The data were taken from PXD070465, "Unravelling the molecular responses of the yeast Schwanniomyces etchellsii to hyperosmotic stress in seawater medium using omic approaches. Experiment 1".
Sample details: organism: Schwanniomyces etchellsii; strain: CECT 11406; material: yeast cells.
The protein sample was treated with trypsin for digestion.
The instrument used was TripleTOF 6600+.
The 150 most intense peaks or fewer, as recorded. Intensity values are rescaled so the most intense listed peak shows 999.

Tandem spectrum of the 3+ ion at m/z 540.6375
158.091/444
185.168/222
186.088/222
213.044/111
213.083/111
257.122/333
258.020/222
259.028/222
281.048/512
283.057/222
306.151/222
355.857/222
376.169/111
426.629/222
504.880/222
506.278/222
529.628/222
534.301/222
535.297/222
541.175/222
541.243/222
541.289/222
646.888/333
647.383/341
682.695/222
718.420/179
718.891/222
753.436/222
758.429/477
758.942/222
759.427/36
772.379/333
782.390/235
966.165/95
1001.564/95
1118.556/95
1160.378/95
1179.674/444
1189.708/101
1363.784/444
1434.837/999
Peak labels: 1179.674 -> y10, 646.888 -> y11²⁺ +L, 1363.784 -> y12 +A, 1434.837 -> y13 +A, 753.436 -> y14²⁺ +A, 186.088 -> b2 +NA, 257.122 -> b3 +A, 158.091 -> a2
ID: NAAALLIAAHDERVR (fairly confident)
Calculated mass: 1618.8903 Da
Mass error: +0.2 ppm
Explained intensity: 33%
Bonds covered: 5 of 14
Neutral mass: 1618.891 Da
Stretches of unproven order: L6-R15